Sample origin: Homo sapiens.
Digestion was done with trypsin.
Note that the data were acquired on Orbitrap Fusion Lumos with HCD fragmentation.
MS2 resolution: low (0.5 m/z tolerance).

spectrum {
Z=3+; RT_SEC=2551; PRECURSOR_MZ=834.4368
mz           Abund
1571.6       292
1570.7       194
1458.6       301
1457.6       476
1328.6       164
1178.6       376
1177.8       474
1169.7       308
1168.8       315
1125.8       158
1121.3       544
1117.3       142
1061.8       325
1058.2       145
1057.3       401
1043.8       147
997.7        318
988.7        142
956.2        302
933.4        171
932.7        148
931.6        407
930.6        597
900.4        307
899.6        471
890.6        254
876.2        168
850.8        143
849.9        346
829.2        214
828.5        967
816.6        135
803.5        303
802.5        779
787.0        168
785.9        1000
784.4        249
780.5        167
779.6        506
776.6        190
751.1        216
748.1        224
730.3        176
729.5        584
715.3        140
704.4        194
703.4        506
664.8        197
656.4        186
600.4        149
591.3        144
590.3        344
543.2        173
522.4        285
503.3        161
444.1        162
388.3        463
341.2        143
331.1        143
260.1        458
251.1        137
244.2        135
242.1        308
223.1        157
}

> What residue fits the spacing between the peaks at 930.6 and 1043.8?
The residue matching the gap of 113.2 is leucine or isoleucine (L/I), residue mass 113.1.

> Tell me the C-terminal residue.
Lysine (K).

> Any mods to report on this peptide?
Yes - oxidation on M6.

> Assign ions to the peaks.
[(260.1, "y(2) +IK"), (802.5, "y(7)"), (930.6, "y(8) +Q"), (1043.8, "y(9) +L"), (600.4, "y(10)²⁺ +R"), (664.8, "y(11)²⁺ +Q"), (244.2, "b(2) +NE"), (444.1, "b(4) +IS"), (1571.6, "b(13)"), (242.1, "y(2)-H2O"), (784.4, "y(7)-H2O"), (522.4, "y(9)²⁺ or b(9)-H2O²⁺"), (828.5, "prec-H2O³⁺"), (803.5, "y(7) isotope"), (931.6, "y(8) isotope")]

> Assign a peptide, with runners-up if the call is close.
{"NEISEM(+15.99)NRAIQRLQAEIDNIK": "highly likely, 90%"}

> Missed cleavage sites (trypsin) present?
2: after R8 and R12.

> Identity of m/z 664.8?
What appears at m/z 664.8 is y(11)²⁺, namely the last 11 residues (QRLQAEIDNIK), charge 2+.

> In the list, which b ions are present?
b2, b4 and b13.